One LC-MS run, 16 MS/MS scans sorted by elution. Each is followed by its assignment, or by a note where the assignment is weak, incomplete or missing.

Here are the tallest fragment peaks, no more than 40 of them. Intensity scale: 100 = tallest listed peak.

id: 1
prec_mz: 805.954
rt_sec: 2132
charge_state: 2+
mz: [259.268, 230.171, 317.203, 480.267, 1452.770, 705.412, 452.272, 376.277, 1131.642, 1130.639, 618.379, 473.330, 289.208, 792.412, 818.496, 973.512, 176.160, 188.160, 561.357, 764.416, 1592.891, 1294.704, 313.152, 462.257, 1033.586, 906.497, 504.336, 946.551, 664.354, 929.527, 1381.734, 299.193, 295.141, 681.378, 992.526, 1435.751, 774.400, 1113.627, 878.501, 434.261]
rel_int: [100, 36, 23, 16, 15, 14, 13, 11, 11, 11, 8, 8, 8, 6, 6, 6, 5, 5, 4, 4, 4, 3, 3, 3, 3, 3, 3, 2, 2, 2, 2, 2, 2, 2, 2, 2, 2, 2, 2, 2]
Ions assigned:
376.277	y1
504.336	y2
561.357	y3
618.379	y4
705.412	y5
818.496	y6
946.551	y7
1033.586	y8
1130.639	y9
317.203	b1
480.267	b2
664.354	b4
792.412	b5
992.526	b7
929.527	y7-NH3
462.257	b2-H2O
774.400	b5-H2O
289.208	a1
452.272	a2
764.416	a5
295.141	int. PSQ-H2O
313.152	int. PSQ
230.171	intact tag
1131.642	y9 13C
Candidates, best first: {"[+229.1629]-SYPSQLSGGQK[+229.1629] at M+1": "99%"}
Matched intensity: 55%
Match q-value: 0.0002
Order not fixed by the main ion series: none

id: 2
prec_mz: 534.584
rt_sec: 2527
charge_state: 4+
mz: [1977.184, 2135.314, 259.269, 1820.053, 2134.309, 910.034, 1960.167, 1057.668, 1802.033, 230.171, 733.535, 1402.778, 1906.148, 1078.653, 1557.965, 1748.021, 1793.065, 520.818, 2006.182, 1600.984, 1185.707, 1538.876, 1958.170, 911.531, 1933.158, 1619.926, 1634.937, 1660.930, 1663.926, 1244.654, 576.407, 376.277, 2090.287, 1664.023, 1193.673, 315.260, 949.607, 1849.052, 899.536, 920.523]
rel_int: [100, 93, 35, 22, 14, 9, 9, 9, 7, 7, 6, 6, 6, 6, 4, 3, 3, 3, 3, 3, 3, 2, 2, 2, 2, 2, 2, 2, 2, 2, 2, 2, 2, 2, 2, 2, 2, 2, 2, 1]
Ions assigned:
376.277	y1
733.535	y2
949.607	y4
1078.653	y5
1193.673	y6
1664.023	y8
1793.065	y9
1057.668	b5
1402.778	b8
315.260	a1
2135.314	prec
230.171	intact tag
Candidates, best first: {"[+229.1629]-IEK[+229.1629]LN[+0.9840]ETDK[+229.1629]K[+229.1629]": "90%"}
Matched intensity: 36%
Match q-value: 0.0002
Order not fixed by the main ion series: K3-L4, T7-D8

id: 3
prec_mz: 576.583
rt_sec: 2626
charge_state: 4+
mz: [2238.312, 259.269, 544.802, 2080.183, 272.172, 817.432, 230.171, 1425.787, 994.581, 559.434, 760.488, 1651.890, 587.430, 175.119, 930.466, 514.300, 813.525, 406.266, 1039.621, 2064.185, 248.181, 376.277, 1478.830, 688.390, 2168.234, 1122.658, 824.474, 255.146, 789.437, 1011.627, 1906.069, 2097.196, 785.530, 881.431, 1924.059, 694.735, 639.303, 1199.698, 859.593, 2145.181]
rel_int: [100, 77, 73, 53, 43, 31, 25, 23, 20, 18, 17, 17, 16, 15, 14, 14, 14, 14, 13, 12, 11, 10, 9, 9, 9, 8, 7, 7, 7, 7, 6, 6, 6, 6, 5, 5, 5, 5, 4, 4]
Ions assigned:
175.119	y1
760.488	y4
587.430	b1
813.525	b3
1039.621	b5
1199.698	y8-CH4SO
1425.787	y10-CH4SO
1651.890	y12-CH4SO
1122.658	b6-CH4SO
1478.830	b9-CH4SO
2064.185	b12-CH4SO
559.434	a1
785.530	a3
1011.627	a5
230.171	intact tag
Candidates, best first: {"[+229.1629]-K[+229.1629]PEPEM[+15.9949]LQDLK[+229.1629]DR at M+1": "80%", "anything else": "20%"}

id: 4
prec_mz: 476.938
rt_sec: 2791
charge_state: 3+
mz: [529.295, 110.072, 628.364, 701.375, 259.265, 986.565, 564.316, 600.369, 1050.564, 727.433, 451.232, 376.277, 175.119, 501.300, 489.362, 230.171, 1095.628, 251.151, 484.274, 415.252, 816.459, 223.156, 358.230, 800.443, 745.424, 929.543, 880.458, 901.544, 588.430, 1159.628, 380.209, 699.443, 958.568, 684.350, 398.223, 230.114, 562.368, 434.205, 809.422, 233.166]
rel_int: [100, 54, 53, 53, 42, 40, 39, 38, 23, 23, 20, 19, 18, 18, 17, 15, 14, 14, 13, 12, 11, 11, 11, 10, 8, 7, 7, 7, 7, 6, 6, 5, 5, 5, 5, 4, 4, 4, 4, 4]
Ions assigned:
175.119	y1
451.232	y3
564.316	y4
701.375	y5
800.443	y6
358.230	b1
415.252	b2
529.295	b3
628.364	b4
727.433	b5
434.205	y3-NH3
684.350	y5-NH3
398.223	b2-NH3
501.300	a3
600.369	a4
699.443	a5
223.156	int. HL-CO
251.151	int. HL
110.072	imm. H
230.171	intact tag
Candidates, best first: {"[+229.1629]-QGNVVHLFER at M+1": "99%"}
Matched intensity: 67%
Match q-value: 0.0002
Order not fixed by the main ion series: F8-E9

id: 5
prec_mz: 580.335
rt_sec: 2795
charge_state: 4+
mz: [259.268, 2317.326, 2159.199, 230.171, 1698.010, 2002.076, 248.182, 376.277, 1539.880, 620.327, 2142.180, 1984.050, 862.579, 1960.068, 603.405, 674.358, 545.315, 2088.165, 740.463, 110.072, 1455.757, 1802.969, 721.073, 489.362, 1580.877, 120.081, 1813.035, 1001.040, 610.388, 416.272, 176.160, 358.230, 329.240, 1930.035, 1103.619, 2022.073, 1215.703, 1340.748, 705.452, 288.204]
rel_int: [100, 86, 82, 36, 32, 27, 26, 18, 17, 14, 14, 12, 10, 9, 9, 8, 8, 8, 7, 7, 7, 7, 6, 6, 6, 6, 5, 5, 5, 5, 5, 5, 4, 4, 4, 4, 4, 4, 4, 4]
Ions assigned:
376.277	y1
862.579	y3
1698.010	y8
1813.035	y9
358.230	b1
620.327	b3
1455.757	b8
2317.326	prec
120.081	imm. F
230.171	intact tag
Candidates, best first: {"[+229.1629]-QFDK[+229.1629]ESFDEK[+229.1629]K[+229.1629] at M+1": "99%"}
Matched intensity: 35%
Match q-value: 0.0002
Order not fixed by the main ion series: K4-D8, E9-K10

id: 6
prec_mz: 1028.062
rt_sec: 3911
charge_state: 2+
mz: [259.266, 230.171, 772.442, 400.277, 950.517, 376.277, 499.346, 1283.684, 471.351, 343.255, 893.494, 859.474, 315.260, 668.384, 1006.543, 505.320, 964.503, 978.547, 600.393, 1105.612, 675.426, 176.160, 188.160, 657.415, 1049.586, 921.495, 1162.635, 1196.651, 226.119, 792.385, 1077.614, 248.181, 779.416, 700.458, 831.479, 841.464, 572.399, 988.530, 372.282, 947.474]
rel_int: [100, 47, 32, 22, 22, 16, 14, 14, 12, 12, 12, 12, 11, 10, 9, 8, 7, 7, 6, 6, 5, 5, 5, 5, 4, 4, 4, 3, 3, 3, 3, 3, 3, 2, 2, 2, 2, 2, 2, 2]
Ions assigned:
376.277	y1
505.320	y2
668.384	y3
893.494	y5
950.517	y6
1049.586	y7
1196.651	y8
1283.684	y9
343.255	b1
400.277	b2
499.346	b3
600.393	b4
657.415	b5
772.442	b6
859.474	b7
1006.543	b8
1105.612	b9
1162.635	b10
779.416	y4-NH3
841.464	b7-H2O
988.530	b8-H2O
315.260	a1
372.282	a2
471.351	a3
572.399	a4
831.479	a7
978.547	a8
1077.614	a9
226.119	int. PQ
230.171	intact tag
Candidates, best first: {"[+229.1629]-LGVTGN[+0.9840]SFVGPQYEK[+229.1629]": "99%"}
Matched intensity: 69%
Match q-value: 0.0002
Order not fixed by the main ion series: P11-Q12

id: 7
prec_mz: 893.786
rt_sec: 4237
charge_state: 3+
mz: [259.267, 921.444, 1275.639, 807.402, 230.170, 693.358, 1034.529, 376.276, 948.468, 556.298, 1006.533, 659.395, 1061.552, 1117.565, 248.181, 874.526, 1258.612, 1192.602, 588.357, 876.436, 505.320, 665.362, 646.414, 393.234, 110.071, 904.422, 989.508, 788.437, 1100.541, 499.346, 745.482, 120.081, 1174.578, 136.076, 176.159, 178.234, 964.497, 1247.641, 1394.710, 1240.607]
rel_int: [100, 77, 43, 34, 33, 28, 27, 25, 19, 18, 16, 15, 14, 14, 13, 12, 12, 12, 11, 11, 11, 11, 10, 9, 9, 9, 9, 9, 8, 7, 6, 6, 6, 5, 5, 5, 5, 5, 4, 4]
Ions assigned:
376.276	y1
505.320	y2
393.234	b1
556.298	b2
693.358	b3
807.402	b4
921.444	b5
1034.529	b6
1192.602	b8
588.357	y3-CH4SO
659.395	y4-CH4SO
788.437	y5-CH4SO
948.468	y6-CH4SO
1061.552	y7-CH4SO
904.422	b5-NH3
1117.565	b7-H2O
1174.578	b8-H2O
1275.639	b9-H2O
665.362	a3
1006.533	a6
110.071	imm. H
120.081	imm. F
136.076	imm. Y
230.170	intact tag
Candidates, best first: {"[+229.1629]-YYHNNLTGTFILC[+57.0215]EAM[+15.9949]EK[+229.1629] at M+1": "99%"}
Matched intensity: 68%
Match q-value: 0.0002
Order not fixed by the main ion series: T7-G8, T9-M16

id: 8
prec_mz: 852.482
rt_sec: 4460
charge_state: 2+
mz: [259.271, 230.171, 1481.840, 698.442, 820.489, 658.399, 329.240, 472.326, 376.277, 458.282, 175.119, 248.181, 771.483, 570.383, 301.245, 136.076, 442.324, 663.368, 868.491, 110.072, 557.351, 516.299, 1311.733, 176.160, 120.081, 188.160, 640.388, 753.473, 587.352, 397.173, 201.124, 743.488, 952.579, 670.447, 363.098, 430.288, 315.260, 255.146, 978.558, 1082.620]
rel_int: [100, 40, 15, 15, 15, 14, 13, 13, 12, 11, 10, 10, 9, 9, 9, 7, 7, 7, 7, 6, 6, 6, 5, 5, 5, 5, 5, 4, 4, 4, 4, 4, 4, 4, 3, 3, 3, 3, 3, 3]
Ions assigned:
175.119	y1
472.326	y4
587.352	y5
329.240	b1
458.282	b2
557.351	b3
658.399	b4
771.483	b5
868.491	y8-CH4SO
1082.620	y10-CH4SO
640.388	b4-H2O
753.473	b5-H2O
301.245	a1
430.288	a2
743.488	a5
230.171	intact tag
Candidates, best first: {"[+229.1629]-VEVTIPM[+15.9949]TDLALR at M+1": "99%"}
Matched intensity: 37%
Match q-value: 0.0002
Order not fixed by the main ion series: P6-T8, L10-L12

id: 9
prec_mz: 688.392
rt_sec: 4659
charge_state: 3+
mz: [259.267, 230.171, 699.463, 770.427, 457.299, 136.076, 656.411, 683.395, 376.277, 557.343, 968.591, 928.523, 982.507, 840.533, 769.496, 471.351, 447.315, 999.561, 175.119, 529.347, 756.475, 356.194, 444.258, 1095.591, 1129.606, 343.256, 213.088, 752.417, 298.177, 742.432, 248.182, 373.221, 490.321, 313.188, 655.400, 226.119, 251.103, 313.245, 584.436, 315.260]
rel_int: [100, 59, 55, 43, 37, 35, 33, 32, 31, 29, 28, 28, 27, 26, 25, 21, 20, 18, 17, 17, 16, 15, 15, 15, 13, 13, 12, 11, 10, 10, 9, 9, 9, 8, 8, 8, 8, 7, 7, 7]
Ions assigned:
175.119	y1
373.221	y3
444.258	y4
557.343	y5
656.411	y6
769.496	y7
840.533	y8
968.591	y9
343.256	b1
457.299	b2
683.395	b4
770.427	b5
982.507	b7
1095.591	b8
356.194	y3-NH3
752.417	b5-H2O
315.260	a1
655.400	a4
742.432	a5
213.088	int. PN[+0.9840]
313.188	int. IQA
230.171	intact tag
Candidates, best first: {"[+229.1629]-INPESPN[+0.9840]IQAIVIAPTR": "95%"}
Matched intensity: 54%
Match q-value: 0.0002
Order not fixed by the main ion series: P3-E4, P6-N7, P15-T16

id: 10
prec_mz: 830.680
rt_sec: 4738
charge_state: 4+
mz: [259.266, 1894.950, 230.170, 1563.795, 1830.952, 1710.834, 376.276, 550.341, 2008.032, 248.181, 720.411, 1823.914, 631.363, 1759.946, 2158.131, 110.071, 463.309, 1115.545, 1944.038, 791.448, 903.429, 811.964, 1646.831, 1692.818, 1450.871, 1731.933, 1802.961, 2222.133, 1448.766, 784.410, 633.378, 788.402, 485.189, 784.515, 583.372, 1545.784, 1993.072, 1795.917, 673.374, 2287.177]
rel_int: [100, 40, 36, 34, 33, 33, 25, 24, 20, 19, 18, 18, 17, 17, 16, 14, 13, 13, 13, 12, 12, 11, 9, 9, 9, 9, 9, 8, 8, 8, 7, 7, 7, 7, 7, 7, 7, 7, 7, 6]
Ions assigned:
784.515	b6
1563.795	b28-NH3²⁺
110.071	imm. H
230.170	intact tag
Candidates, best first: {"[+229.1629]-VLAGLTLLDTEQGN[+0.9840]TGM[+15.9949]PIVAEHVDGHQR at M+2": "30%", "[+229.1629]-VLAGLTLLDTEQ[+0.9840]GNTGM[+15.9949]PIVAEHVDGHQR at M+2": "10%", "[+229.1629]-VLAGLTLLDTEQGNTGM[+15.9949]PIVAEHVDGHQR at M+3": "5%", "[+229.1629]-VLAGLTLLDTEQGNTGM[+15.9949]PIVAEHVDGHQ[+0.9840]R at M+2": "5%", "anything else": "50%"}
The extra dalton could be deamidation or an isotope peak.

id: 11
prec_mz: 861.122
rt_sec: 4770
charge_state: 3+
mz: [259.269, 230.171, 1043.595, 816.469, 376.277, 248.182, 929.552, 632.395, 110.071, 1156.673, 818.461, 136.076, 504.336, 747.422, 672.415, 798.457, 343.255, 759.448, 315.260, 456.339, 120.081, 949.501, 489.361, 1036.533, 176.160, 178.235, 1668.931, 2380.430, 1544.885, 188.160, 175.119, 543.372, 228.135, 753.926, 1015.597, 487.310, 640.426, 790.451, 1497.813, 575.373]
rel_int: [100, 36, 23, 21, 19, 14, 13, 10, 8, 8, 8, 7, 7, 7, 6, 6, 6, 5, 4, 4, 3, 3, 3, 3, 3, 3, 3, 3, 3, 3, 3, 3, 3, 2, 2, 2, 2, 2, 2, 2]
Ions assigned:
376.277	y1
504.336	y2
575.373	y3
632.395	y4
747.422	y5
818.461	y6
949.501	y7
1036.533	y8
343.255	b1
456.339	b2
543.372	b3
672.415	b4
759.448	b5
816.469	b6
929.552	b7
1043.595	b8
1156.673	b9
487.310	y2-NH3
798.457	b6-H2O
315.260	a1
1015.597	a8
228.135	int. LN
230.171	intact tag
Candidates, best first: {"[+229.1629]-ILSESGLNITSAESMADGAQK[+229.1629] at M+1": "99%"}
Matched intensity: 54%
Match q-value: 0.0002
Order not fixed by the main ion series: T10-E13

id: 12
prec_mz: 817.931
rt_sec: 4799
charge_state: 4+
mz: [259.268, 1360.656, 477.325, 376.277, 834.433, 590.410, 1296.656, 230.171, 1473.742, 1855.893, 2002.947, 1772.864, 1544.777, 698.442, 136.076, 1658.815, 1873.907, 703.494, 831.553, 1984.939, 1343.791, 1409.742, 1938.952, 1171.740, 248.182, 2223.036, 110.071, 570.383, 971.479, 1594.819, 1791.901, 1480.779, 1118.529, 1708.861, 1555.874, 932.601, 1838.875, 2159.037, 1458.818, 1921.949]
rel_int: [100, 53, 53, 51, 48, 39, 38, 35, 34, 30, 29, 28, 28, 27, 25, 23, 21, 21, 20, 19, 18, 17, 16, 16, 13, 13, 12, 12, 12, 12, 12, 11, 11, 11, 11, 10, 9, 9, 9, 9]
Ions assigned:
376.277	y1
477.325	y2
590.410	y3
703.494	y4
831.553	y6
932.601	y7
834.433	b5
1118.529	b7
1360.656	b9
1473.742	b10
1544.777	b11
1658.815	b12
1772.864	b13
1873.907	b14
2002.947	b15
2223.036	b17
1296.656	b9-CH4SO
1409.742	b10-CH4SO
1480.779	b11-CH4SO
1594.819	b12-CH4SO
1708.861	b13-CH4SO
1855.893	b14-H2O
1938.952	b15-CH4SO
1984.939	b15-H2O
2159.037	b17-CH4SO
110.071	imm. H
136.076	imm. Y
230.171	intact tag
Candidates, best first: {"[+229.1629]-ARDFDHM[+15.9949]LEIANNTEYGLTGALLTK[+229.1629] at M+1": "98%"}
Matched intensity: 74%
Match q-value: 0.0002
Order not fixed by the main ion series: A1-D5, H6-M7, L8-E9, Y16-G17, G20-A21

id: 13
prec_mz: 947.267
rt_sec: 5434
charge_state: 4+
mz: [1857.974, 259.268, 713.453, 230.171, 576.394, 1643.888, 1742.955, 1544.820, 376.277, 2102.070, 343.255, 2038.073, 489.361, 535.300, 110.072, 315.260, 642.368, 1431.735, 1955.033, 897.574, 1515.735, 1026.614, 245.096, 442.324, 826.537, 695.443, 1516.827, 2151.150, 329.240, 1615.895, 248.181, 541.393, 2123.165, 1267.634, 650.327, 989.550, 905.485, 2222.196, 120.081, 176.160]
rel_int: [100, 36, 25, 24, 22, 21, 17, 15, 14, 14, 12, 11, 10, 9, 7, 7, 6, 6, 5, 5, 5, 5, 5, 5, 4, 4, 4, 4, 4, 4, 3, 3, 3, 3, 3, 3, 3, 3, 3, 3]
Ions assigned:
376.277	y1
489.361	y2
576.394	y3
713.453	y4
826.537	y5
897.574	y6
1026.614	y7
343.255	b1
642.368	b4
1431.735	b10
1544.820	b11
1643.888	b12
1742.955	b13
1857.974	b14
1955.033	b15
2102.070	b16
695.443	y4-H2O
2222.196	y20-H2O
1267.634	b9-NH3
2038.073	b16-CH4SO
2151.150	b17-CH4SO
315.260	a1
1516.827	a11
1615.895	a12
245.096	int. PM[+15.9949]
110.072	imm. H
120.081	imm. F
230.171	intact tag
Candidates, best first: {"[+229.1629]-LPSDVEEREFIVVDPM[+15.9949]LATGGSAVEAIHSLK[+229.1629] at M+2": "99%"}
Matched intensity: 82%
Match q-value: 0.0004
Order not fixed by the main ion series: P2-D4, V5-F10, L17-V24

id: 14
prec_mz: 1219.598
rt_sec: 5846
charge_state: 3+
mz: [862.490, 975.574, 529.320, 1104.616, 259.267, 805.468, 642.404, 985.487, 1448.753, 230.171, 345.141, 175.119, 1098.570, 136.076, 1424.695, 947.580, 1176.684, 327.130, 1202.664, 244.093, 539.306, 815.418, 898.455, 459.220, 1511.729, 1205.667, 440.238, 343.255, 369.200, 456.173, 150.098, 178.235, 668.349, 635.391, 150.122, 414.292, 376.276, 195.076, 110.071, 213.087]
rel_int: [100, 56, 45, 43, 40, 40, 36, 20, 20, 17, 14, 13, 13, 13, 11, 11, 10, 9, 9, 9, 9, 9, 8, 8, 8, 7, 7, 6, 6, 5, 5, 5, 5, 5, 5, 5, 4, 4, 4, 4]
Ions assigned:
175.119	y1
369.200	y3
440.238	y4
539.306	y5
668.349	y6
815.418	y7
343.255	b1
414.292	b2
529.320	b3
642.404	b4
805.468	b5
862.490	b6
975.574	b7
1104.616	b8
1205.667	b9
1448.753	b11
898.455	y8-CH4SO
985.487	y9-CH4SO
1098.570	y10-CH4SO
1424.695	y13-CH4SO
1511.729	y14-CH4SO
947.580	a7
244.093	int. QD
327.130	int. PND
345.141	int. TQD
110.071	imm. H
136.076	imm. Y
230.171	intact tag
Candidates, best first: {"[+229.1629]-LADIYGIETQDIYAIGDSPNDLSM[+15.9949]FEVAGHR at M+1": "45%", "[+229.1629]-LADLYGIETQDIYAIGDSPNDLSM[+15.9949]FEVAGHR at M+1": "45%"}
The sequence fits with Ile and with Leu.

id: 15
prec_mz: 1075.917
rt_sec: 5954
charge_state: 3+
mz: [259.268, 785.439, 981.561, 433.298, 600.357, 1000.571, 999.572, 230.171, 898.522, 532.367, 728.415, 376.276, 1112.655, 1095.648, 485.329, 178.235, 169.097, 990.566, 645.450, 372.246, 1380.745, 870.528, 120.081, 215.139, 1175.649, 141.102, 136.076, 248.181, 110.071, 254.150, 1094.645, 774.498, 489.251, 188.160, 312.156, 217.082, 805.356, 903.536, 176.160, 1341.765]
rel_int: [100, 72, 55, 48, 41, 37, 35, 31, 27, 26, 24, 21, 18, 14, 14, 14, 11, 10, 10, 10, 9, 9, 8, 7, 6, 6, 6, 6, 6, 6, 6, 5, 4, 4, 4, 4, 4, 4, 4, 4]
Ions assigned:
376.276	y1
433.298	y2
532.367	y3
645.450	y4
774.498	y5
903.536	y6
990.566	y7
1175.649	y9
372.246	b2
485.329	b3
600.357	b4
728.415	b5
785.439	b6
898.522	b7
999.572	b8
1112.655	b9
981.561	b8-H2O
1094.645	b9-H2O
870.528	a7
141.102	int. AP-CO
169.097	int. AP
215.139	int. IT
217.082	int. DT
120.081	imm. F
136.076	imm. Y
230.171	intact tag
1000.571	b8 13C
1095.648	b9-H2O 13C
Candidates, best first: {"[+229.1629]-AALDQGITLIDTAPAYGFGQSEEIVGK[+229.1629] at M+3": "99%"}
Matched intensity: 77%
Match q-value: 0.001
Order not fixed by the main ion series: A1-A2, I10-F18, G19-Q20

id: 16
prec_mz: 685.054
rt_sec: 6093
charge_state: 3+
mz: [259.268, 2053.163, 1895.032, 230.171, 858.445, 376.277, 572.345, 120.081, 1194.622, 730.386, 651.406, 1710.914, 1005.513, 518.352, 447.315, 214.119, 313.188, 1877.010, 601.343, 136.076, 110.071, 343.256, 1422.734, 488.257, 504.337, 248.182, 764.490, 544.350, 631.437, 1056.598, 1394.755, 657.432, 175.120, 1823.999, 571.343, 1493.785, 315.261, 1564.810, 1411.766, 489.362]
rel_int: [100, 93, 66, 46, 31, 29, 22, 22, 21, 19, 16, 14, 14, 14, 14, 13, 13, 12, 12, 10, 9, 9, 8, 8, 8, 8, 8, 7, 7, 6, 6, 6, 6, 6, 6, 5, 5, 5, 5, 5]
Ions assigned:
447.315	y2
518.352	y3
631.437	y4
488.257	b2
601.343	b3
730.386	b4
858.445	b5
1005.513	b6
120.081	imm. F
230.171	intact tag
Candidates, best first: {"[+229.1629]-EEIEQFLTDSLAK[+229.1629]A at M+1": "90%"}
Matched intensity: 26%
Order not fixed by the main ion series: E1-E2, L7-S10, K13-A14

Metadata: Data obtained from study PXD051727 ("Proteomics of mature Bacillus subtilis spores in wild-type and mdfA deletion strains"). The material is from Bacillus subtilis PY79. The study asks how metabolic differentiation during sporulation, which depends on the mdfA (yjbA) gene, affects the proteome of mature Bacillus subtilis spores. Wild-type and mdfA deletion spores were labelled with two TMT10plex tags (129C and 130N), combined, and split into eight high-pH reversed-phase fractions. Experimental condition: strain: PY79; material: mature spores; extract: high pH reversed-phase peptide fraction; fraction: 4. Protease for the digest: trypsin. The mass spectrometer used for acquisition was Orbitrap Fusion.